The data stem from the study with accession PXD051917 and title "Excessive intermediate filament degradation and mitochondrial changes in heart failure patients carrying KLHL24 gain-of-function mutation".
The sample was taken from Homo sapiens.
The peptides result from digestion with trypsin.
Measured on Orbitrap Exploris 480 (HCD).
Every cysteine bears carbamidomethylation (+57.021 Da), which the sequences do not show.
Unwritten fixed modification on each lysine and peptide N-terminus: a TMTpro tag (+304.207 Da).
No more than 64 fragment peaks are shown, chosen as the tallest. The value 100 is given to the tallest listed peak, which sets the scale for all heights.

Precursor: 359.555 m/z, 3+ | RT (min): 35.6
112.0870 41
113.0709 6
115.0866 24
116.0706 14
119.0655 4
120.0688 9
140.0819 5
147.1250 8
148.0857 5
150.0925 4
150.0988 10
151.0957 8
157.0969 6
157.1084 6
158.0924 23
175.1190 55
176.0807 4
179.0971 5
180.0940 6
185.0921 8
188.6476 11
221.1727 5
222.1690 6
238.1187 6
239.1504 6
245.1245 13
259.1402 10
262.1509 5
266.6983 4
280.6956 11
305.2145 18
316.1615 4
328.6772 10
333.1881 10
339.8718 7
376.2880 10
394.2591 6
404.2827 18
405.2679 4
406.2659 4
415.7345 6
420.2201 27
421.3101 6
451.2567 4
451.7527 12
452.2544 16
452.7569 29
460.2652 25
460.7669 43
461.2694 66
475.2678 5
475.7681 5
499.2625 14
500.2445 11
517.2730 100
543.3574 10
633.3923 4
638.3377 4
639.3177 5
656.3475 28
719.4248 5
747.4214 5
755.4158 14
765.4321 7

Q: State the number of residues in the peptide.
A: 7 amino acid residues.

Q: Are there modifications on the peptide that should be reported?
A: No, none.

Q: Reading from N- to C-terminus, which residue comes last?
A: It is arginine (R).

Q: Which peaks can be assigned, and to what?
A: 175.1190 y1 +R, 262.1509 y2 +S, 333.1881 y3 +A, 420.2201 y4 +S, 517.2730 y5 +P, 259.1402 y5²⁺, 404.2827 b1 +V, 280.6956 b2²⁺ +R, 157.1084 y1-H2O, 158.0924 y1-NH3, 245.1245 y2-NH3, 316.1615 y3-NH3, 499.2625 y5-H2O, 500.2445 y5-NH3, 656.3475 y6-NH3, 328.6772 y6-NH3²⁺, 543.3574 b2-NH3, 376.2880 a1, 157.0969 internal PS-CO, 185.0921 internal PS, 112.0870 immonium R-NH3, 305.2145 whole tag

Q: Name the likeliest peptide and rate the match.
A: VRPSASR [99%]

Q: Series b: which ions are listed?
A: b1 and b2.

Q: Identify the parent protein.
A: Palladin (PALLD, Q8WX93), residues 1341 to 1347.